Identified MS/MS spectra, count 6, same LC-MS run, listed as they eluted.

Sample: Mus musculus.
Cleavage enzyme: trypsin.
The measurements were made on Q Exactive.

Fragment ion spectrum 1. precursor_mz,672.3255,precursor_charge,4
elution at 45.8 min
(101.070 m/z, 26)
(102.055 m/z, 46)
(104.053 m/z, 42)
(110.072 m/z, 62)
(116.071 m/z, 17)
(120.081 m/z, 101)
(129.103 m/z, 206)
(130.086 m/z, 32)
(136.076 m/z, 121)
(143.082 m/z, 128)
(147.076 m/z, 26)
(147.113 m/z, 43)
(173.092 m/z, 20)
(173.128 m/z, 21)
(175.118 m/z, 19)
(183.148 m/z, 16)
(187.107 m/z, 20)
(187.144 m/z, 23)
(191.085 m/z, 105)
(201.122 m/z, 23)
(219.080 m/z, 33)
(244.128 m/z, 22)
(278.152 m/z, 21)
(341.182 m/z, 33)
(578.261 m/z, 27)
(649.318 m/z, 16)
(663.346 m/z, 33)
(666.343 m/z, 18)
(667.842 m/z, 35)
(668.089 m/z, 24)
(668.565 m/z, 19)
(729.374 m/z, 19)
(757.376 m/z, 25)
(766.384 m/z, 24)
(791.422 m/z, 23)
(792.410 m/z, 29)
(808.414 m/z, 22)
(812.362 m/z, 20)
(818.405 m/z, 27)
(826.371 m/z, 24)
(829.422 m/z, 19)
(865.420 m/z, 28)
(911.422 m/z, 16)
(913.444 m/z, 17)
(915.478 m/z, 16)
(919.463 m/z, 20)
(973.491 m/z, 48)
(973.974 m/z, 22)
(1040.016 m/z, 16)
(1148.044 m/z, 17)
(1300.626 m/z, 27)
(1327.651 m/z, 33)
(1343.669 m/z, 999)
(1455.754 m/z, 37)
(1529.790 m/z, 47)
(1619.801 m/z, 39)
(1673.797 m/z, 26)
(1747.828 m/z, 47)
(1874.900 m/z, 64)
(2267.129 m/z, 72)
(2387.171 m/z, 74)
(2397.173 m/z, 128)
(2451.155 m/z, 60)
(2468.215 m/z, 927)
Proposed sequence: SMAENRHLQYERFIVAYGENMK
Est. probability: 99%
Could also be: none
Interpreted peaks: {"101.070": "imm. Q", "102.055": "imm. E", "104.053": "imm. M", "110.072": "imm. H", "120.081": "imm. F", "129.103": "y1-18", "130.086": "y1-17", "136.076": "imm. Y", "147.113": "y1", "191.085": "a2", "219.080": "b2", "278.152": "y2", "578.261": "y5", "649.318": "b16^3+", "812.362": "y7", "826.371": "b7", "865.420": "y14-18^2+", "911.422": "y8", "973.491": "b16^2+", "1148.044": "b19^2+", "1619.801": "y13", "1747.828": "y14", "1874.900": "b15", "2397.173": "y19", "2451.155": "y20-17", "2468.215": "y20"}

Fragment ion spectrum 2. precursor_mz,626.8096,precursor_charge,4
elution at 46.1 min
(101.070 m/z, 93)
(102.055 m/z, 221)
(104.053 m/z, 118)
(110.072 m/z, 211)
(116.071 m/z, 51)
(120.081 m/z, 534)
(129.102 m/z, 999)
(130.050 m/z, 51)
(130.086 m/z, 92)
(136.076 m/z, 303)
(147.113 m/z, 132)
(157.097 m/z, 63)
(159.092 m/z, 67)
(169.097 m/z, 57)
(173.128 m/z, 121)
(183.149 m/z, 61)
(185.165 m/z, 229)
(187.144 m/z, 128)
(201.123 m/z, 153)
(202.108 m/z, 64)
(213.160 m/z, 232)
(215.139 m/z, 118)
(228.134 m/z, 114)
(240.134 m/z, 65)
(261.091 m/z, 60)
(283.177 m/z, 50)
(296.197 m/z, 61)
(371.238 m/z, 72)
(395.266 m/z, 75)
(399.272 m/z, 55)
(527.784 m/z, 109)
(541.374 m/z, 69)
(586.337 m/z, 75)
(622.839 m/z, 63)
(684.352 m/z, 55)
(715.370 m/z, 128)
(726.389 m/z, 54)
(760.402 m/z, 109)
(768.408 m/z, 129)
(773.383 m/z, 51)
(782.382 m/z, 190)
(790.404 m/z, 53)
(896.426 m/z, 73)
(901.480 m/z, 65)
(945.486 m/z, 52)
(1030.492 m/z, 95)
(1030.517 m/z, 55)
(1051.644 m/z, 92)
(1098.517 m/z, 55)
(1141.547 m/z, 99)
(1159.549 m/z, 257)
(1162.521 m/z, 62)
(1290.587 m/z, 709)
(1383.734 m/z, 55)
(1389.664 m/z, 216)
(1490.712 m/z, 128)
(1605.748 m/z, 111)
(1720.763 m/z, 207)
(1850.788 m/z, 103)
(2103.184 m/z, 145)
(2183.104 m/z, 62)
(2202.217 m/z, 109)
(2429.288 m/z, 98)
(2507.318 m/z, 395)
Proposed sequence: VLVTIEEDDTVMEESVESHSKK
Est. probability: 99%
Could also be: none
Interpreted peaks: {"102.055": "imm. E", "104.053": "imm. M", "110.072": "imm. H", "129.102": "y1-18", "130.086": "y1-17", "147.113": "y1", "185.165": "a2", "213.160": "b2", "395.266": "b4-18", "586.337": "y5", "715.370": "y6", "901.480": "y8", "1030.517": "y9", "1141.547": "y10-18", "1159.549": "y10", "1290.587": "y11", "1389.664": "y12", "1490.712": "y13", "1605.748": "y14", "1720.763": "y15"}

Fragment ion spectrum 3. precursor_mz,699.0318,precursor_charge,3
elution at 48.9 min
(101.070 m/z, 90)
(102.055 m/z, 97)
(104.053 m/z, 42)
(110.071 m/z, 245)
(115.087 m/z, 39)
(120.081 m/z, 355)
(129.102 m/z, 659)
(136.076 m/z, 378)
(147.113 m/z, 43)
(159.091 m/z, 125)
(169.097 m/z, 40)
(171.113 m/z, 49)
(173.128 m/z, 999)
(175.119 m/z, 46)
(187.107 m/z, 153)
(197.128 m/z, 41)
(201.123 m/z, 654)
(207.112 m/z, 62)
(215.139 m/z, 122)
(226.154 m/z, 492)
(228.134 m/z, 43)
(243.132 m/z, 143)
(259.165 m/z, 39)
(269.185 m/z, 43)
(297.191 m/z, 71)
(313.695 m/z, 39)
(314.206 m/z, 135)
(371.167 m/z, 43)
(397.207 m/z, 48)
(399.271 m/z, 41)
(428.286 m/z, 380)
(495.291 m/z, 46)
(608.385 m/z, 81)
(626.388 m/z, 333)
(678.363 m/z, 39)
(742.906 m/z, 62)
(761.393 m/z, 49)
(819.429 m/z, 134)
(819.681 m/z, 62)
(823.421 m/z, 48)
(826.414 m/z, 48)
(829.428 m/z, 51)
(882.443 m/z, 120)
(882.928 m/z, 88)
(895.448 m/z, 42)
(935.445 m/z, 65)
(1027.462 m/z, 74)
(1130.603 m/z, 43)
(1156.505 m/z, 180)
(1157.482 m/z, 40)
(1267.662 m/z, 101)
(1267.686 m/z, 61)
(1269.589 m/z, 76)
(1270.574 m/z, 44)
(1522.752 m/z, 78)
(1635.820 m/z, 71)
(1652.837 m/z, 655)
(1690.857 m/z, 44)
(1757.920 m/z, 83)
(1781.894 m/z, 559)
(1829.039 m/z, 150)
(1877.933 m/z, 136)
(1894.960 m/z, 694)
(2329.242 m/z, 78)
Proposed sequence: SLLEGQEAHYNNLPTPKAI
Est. probability: 90%
Could also be: none
Interpreted peaks: {"101.070": "imm. Q", "102.055": "imm. E", "110.071": "imm. H", "136.076": "imm. Y", "173.128": "a2", "201.123": "b2", "215.139": "internal LE-28", "226.154": "internal PK", "228.134": "internal NL", "243.132": "internal LE", "297.191": "internal PKA", "313.695": "y6^2+", "314.206": "b3", "428.286": "y4", "495.291": "internal PTPKA", "608.385": "y6-18", "626.388": "y6", "882.443": "y16-18^2+", "882.928": "b16^2+", "1130.603": "y10", "1267.686": "y11", "1635.820": "y15-17", "1652.837": "y15", "1781.894": "y16", "1877.933": "y17-17", "1894.960": "y17"}

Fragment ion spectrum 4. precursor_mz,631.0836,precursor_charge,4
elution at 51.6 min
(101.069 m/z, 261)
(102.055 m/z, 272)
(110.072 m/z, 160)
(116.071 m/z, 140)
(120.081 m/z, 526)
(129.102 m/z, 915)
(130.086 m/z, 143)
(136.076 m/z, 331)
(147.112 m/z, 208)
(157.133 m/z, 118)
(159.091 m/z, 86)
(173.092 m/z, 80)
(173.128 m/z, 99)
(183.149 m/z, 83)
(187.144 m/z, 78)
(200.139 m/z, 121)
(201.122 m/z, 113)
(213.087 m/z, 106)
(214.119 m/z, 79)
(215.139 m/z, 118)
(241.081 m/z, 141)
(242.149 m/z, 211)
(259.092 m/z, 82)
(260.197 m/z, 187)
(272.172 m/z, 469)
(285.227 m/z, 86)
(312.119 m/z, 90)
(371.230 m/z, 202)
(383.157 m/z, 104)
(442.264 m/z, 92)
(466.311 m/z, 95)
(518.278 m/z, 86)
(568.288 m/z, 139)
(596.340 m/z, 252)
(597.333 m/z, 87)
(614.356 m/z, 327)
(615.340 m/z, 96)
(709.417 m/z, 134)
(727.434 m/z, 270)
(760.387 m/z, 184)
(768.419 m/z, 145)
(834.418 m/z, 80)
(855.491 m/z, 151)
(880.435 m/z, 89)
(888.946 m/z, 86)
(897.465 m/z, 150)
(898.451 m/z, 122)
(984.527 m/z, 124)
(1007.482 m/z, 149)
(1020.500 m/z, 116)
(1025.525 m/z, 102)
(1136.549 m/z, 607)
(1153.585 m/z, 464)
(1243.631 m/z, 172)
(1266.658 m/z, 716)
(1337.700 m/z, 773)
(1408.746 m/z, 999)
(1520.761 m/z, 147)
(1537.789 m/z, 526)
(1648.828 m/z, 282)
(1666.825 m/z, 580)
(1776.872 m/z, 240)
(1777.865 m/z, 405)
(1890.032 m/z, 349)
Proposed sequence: AKLEATLQEEAAIQQEHLEELK
Est. probability: 99%
Could also be: none
Interpreted peaks: {"101.069": "imm. Q", "102.055": "imm. E", "110.072": "imm. H", "129.102": "y1-18", "130.086": "y1-17", "147.112": "y1", "173.092": "internal AT", "187.144": "internal TL-28", "200.139": "b2", "215.139": "internal TL", "241.081": "internal EE-18", "242.149": "internal LQ", "259.092": "internal EE", "260.197": "y2", "285.227": "a3", "371.230": "y3-18", "442.264": "b4", "518.278": "y4", "568.288": "y9-18^2+", "596.340": "b6-18", "614.356": "b6", "709.417": "b7-18", "727.434": "b7", "760.387": "y13-18^2+", "768.419": "y6", "855.491": "b8", "880.435": "y7-17", "888.946": "y15-18^2+", "897.465": "y7", "984.527": "b9", "1025.525": "y8", "1136.549": "y9-17", "1153.585": "y9", "1266.658": "y10", "1337.700": "y11", "1408.746": "y12", "1520.761": "y13-17", "1537.789": "y13", "1648.828": "y14-18", "1666.825": "y14", "1776.872": "y15-18", "1777.865": "y15-17"}

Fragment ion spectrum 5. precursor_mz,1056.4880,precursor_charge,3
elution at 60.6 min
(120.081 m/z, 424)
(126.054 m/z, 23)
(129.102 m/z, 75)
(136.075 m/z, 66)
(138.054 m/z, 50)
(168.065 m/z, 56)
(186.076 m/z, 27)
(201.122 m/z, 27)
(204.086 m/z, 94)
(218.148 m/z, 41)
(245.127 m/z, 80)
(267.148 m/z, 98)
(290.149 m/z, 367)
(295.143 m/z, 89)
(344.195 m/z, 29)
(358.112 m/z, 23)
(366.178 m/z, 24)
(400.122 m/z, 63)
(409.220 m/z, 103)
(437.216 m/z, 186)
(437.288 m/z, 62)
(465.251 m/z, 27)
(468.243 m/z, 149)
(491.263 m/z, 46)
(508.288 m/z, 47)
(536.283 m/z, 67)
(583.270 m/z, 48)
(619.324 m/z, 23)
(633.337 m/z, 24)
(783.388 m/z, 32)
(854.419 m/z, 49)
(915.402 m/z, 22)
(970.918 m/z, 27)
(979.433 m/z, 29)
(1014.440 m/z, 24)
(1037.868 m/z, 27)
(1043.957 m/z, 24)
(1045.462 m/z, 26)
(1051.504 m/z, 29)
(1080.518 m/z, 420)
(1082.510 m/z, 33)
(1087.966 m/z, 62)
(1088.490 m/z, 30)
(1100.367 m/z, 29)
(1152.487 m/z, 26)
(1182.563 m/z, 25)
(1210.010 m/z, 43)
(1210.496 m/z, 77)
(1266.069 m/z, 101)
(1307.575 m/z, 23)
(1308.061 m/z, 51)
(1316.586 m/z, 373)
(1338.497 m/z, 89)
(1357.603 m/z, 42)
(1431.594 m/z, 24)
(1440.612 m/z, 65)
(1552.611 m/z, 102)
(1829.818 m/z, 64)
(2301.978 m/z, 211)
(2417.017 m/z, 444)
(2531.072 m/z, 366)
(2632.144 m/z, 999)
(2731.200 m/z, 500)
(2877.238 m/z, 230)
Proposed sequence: AAFFVTLDESEQGYREEDPEASIDSYAK
Est. probability: 90%
Could also be: none
Interpreted peaks: {"120.081": "imm. F", "129.102": "y1-18", "136.075": "imm. Y", "201.122": "y2-17", "218.148": "y2", "267.148": "internal FF-28", "290.149": "b3", "295.143": "internal FF", "366.178": "internal AFF", "409.220": "a4", "437.216": "b4", "468.243": "y4", "508.288": "a5", "536.283": "b5", "583.270": "y5", "619.324": "b6-18", "783.388": "y7", "854.419": "y8", "915.402": "y16^2+", "970.918": "y17-17^2+", "979.433": "y17^2+", "1043.957": "y18^2+", "1080.518": "y10", "1307.575": "y12-17", "1308.061": "y23-17^2+", "1316.586": "y23^2+", "1357.603": "y24-17^2+", "1829.818": "y16", "2531.072": "y22", "2632.144": "y23", "2731.200": "y24"}

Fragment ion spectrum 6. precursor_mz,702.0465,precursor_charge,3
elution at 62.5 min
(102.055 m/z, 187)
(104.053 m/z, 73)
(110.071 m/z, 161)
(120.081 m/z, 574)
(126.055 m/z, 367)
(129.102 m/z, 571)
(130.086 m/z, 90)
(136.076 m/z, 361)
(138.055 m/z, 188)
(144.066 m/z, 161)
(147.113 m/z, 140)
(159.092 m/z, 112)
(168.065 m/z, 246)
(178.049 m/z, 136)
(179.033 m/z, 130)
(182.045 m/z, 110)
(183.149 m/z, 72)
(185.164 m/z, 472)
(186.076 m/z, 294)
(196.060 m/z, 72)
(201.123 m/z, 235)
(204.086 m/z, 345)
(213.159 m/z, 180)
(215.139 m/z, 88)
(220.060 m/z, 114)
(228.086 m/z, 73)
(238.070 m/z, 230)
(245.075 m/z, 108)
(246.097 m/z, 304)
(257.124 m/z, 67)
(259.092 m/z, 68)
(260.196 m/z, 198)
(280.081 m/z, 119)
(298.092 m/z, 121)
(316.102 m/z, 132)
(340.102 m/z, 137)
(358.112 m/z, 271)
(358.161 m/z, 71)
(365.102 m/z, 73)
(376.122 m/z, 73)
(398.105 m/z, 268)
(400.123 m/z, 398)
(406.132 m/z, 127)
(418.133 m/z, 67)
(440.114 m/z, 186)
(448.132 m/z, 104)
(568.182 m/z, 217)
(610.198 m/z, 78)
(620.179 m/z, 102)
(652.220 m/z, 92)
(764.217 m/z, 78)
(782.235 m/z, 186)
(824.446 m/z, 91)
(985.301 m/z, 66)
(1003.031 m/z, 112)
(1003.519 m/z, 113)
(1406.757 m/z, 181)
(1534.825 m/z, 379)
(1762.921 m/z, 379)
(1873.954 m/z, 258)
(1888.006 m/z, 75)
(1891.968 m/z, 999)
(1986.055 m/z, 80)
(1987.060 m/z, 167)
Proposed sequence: VLEDIQLNLFTRASEDLK
Est. probability: 90%
Could also be: none
Interpreted peaks: {"102.055": "imm. E", "120.081": "imm. F", "129.102": "y1-18", "130.086": "y1-17", "147.113": "y1", "185.164": "a2", "213.159": "b2", "260.196": "y2", "358.161": "internal LED", "824.446": "y14^2+", "1003.031": "y17^2+", "1406.757": "y12", "1534.825": "y13", "1762.921": "y15", "1873.954": "y16-18", "1891.968": "y16", "1987.060": "y17-18"}